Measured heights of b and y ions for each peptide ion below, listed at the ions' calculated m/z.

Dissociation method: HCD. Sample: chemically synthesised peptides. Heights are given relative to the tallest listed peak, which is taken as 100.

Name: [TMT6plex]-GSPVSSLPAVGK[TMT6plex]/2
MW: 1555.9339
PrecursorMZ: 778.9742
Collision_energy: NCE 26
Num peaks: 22
287.1917 8 b1
374.2237 45 b2
376.2757 13 y1
433.2972 41 y2
532.3656 11 y3
570.3448 20 b4
592.3660 3 y10++
603.4027 3 y4
635.8820 4 y11++
657.3769 14 b5
700.4555 100 y5
744.4089 25 b6
813.5396 12 y6
857.4930 65 b7
900.5716 13 y7
987.6036 22 y8
1025.5829 12 b9
1086.6720 3 y9
1124.6512 22 b10
1181.6727 5 b11
1183.7247 34 y10
1270.7568 6 y11

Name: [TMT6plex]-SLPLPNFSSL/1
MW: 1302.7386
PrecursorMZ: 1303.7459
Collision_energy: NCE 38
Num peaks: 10
219.1339 3 y2
306.1660 1 y3
317.2022 74 b1
430.2863 100 b2
453.2344 1 y4
527.3391 24 b3
640.4232 29 b4
664.3301 9 y6
851.5188 4 b6
998.5872 1 b7

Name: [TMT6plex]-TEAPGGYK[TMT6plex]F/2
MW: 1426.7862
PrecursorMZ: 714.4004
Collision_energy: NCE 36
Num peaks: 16
331.2179 19 b1
449.2552 4 y6++
460.2605 78 b2
523.3442 19 y2
531.2976 58 b3
628.3503 3 b4
631.8609 18 b8++
685.3718 7 b5
686.4075 9 y3
742.3933 17 b6
743.4290 15 y4
800.4504 14 y5
897.5032 100 y6
905.4566 10 b7
968.5403 31 y7
1097.5829 15 y8

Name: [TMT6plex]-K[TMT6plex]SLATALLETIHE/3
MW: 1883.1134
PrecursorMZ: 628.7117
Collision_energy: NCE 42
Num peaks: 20
285.1194 47 y2
294.2177 2 b1++
337.7337 5 b2++
394.2757 7 b3++
398.2034 2 y3
429.7943 11 b4++
480.3181 33 b5++
515.8367 100 b6++
572.3787 93 b7++
587.4281 2 b1
628.9208 27 b8++
674.4601 2 b2
693.4421 17 b9++
743.9659 2 b10++
787.5442 2 b3
858.5813 4 b4
959.6290 4 b5
1030.6661 8 b6
1143.7501 6 b7
1256.8342 1 b8

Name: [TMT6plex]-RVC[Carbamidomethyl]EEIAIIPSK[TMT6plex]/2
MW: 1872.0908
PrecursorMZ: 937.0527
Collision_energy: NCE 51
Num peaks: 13
376.2757 52 y1
386.2713 77 b1
463.3078 35 y2
485.3397 14 b2
508.7735 13 b6++
560.3605 73 y3
645.3704 11 b3
673.4446 10 y4
774.4130 42 b4
903.4556 100 b5
1016.5396 28 b6
1087.5768 30 b7
1200.6608 7 b8

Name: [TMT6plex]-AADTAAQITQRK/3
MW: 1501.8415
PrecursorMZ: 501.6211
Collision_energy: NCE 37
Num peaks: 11
147.1128 21 y1
431.2725 14 y3
487.2714 39 b3
532.3202 74 y4
588.3190 69 b4
645.4042 74 y5
659.3562 100 b5
730.3933 46 b6
773.4628 30 y6
844.4999 22 y7
858.4518 28 b7

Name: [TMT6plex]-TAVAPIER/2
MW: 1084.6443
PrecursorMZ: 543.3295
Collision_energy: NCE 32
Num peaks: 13
175.1190 64 y1
304.1616 3 y2
331.2179 15 b1
402.2550 20 b2
501.3234 37 b3
514.2984 12 y4
572.3605 100 b4
585.3355 15 y5
669.4133 7 b5
684.4039 18 y6
755.4410 33 y7
782.4974 33 b6
911.5400 40 b7

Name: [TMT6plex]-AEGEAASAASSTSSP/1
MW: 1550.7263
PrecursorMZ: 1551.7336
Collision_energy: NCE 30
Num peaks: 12
301.2073 26 b1
430.2499 36 b2
616.3140 44 b4
687.3511 70 b5
758.3882 94 b6
845.4202 58 b7
916.4573 86 b8
987.4944 100 b9
1074.5265 58 b10
1161.5585 21 b11
1349.6382 30 b13
1436.6703 45 b14

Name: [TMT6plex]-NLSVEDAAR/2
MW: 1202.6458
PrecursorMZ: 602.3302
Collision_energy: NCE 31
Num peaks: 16
175.1190 32 y1
246.1561 2 y2
317.1932 96 y3
344.2131 17 b1
432.2201 20 y4
457.2972 13 b2
544.3292 13 b3
561.2627 2 y5
643.3976 18 b4
660.3311 3 y6
747.3632 16 y7
772.4402 20 b5
860.4472 15 y8
887.4672 100 b6
958.5043 23 b7
1029.5414 18 b8

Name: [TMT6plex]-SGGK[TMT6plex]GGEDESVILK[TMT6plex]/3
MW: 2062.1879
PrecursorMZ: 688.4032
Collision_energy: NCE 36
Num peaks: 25
317.2022 9 b1
374.2237 3 b2
376.2757 44 y1
394.7552 7 b4++
423.2659 2 b5++
431.2452 1 b3
451.7766 4 b6++
489.3598 42 y2
516.2979 15 b7++
573.8114 100 b8++
602.4438 36 y3
638.3327 35 b9++
681.8487 72 b10++
701.5123 11 y4
731.3829 62 b11++
787.9249 46 b12++
788.5443 11 y5
844.4670 17 b13++
845.4930 7 y12++
874.0037 14 y13++
1032.6139 9 y7
1146.6155 5 b8
1275.6993 3 y10
1461.7585 2 b11
1574.8427 2 b12

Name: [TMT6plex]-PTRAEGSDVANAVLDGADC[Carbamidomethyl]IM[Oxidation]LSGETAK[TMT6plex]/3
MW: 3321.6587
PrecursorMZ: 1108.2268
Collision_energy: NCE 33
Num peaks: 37
376.2757 25 y1
392.7294 2 b5++
447.3128 18 y2
522.2696 33 b8++
541.2917 2 y8++
548.3605 29 y3
571.8038 4 b9++
607.3223 10 b10++
664.3438 45 b11++
677.4031 10 y4
699.8624 100 b12++
734.4246 51 y5
749.3966 78 b13++
784.4515 8 b5
805.9386 29 b14++
821.4566 63 y6
863.4521 90 b15++
891.9628 22 b16++
927.4814 14 b17++
928.5049 4 b7
934.5406 33 y7
984.9949 39 b18++
1043.5319 20 b8
1065.0101 22 b19++
1081.5760 29 y8
1121.5522 14 b20++
1142.6003 8 b9
1194.6602 6 y9
1195.0699 14 b21++
1213.6375 6 b10
1251.6119 6 b22++
1327.6804 4 b11
1354.6908 6 y10
1398.7175 6 b12
1497.7859 8 b13
1597.7764 6 y13
1725.8969 4 b15

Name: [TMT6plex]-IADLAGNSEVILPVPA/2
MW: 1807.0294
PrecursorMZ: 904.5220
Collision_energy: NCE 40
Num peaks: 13
187.1077 100 y2
343.2543 12 b1
383.2289 2 y4
414.2914 6 b2
529.3184 40 b3
642.4024 30 b4
713.4395 33 b5
770.4610 22 b6
884.5039 17 b7
971.5359 10 b8
1100.5785 33 b9
1199.6470 20 b10
1312.7310 6 b11

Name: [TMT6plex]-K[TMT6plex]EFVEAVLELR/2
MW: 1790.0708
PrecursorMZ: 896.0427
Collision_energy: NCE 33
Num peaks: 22
175.1190 61 y1
288.2030 100 y2
546.3287 10 b5++
581.8472 29 b6++
587.4281 27 b1
631.3815 54 b7++
687.9235 32 b8++
700.4352 30 y6
716.4707 22 b2
752.4448 64 b9++
808.9868 26 b10++
863.5391 18 b3
928.5462 16 y8
962.6075 14 b4
1075.6146 20 y9
1091.6501 33 b5
1162.6873 17 b6
1204.6572 13 y10
1261.7556 21 b7
1374.8397 12 b8
1503.8823 40 b9
1616.9663 12 b10